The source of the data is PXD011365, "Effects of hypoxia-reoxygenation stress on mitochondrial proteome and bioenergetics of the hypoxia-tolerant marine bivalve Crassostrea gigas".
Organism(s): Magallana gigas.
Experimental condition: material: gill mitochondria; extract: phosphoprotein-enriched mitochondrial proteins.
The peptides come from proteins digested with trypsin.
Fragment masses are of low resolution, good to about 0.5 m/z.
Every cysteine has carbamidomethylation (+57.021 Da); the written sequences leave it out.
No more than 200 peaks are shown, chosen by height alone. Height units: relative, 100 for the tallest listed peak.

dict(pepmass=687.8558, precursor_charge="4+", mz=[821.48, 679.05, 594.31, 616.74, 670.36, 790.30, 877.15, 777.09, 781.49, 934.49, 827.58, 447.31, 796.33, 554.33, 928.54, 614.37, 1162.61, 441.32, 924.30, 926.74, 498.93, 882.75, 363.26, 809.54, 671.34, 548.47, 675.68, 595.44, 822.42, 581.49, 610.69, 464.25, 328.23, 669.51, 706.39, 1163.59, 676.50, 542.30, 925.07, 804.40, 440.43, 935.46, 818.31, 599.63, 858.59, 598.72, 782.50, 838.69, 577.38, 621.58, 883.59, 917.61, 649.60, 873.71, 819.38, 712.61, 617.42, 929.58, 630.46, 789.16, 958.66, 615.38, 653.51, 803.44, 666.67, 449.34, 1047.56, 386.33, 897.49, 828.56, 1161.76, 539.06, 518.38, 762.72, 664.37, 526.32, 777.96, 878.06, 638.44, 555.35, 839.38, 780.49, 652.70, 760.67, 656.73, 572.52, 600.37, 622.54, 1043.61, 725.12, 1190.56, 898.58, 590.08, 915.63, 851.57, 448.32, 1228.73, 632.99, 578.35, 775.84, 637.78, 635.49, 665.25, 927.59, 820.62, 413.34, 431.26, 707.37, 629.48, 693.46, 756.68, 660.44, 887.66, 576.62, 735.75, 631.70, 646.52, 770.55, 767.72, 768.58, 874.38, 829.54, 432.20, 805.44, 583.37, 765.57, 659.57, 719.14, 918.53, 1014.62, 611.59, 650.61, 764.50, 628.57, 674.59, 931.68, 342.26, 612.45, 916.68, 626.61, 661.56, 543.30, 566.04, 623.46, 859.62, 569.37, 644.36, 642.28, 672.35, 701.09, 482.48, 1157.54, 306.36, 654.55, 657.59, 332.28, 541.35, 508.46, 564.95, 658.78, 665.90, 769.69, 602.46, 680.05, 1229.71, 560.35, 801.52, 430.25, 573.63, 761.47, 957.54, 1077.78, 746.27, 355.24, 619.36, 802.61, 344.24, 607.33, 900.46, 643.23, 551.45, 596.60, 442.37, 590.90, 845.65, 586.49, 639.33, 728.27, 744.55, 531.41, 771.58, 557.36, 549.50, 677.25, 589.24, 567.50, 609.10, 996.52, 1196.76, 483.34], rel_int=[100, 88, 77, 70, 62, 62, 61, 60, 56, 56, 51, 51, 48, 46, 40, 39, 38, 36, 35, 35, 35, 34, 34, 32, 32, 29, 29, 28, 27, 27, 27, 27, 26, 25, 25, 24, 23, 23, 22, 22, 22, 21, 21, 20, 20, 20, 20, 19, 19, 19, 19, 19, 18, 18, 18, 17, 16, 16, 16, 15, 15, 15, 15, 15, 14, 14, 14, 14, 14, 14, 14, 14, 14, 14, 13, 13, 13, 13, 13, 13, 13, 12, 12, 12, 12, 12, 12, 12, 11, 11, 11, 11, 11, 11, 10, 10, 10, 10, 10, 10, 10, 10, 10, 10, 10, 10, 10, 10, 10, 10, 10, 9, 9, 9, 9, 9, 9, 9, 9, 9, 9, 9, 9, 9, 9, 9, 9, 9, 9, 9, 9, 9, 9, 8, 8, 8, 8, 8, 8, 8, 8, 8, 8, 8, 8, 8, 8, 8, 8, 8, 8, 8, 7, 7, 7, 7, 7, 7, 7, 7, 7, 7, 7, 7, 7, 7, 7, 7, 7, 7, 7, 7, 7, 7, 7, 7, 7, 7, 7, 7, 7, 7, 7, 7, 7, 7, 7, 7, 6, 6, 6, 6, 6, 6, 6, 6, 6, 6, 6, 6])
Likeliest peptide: FQAPAVPSVVVTPGAEYTDIELTGMR
Confidence in the match: very strong, 99%
Other possibilities: none close
Chemical formula: C123H194N30O39S
Monoisotopic mass: 2747.3840 Da
Error: +3.7 ppm
Measured neutral mass: 2747.394 Da
Order not shown by the fragments: F1-V6, P7-V9, P13-T18, D19-I20, G24-R26
Peak assignments: 363.26 = y3 | 464.25 = y4 | 577.38 = y5 | 706.39 = y6 | 934.49 = y8 | 777.09 = y14(2+) | 827.58 = y15(2+) | 877.15 = y16(2+) | 926.74 = y17(2+) | 614.37 = b6 | 897.49 = b9 | 996.52 = b10 | 1196.76 = b12 | 615.38 = b6 iso1 | 707.37 = y6 iso1 | 935.46 = y8 iso1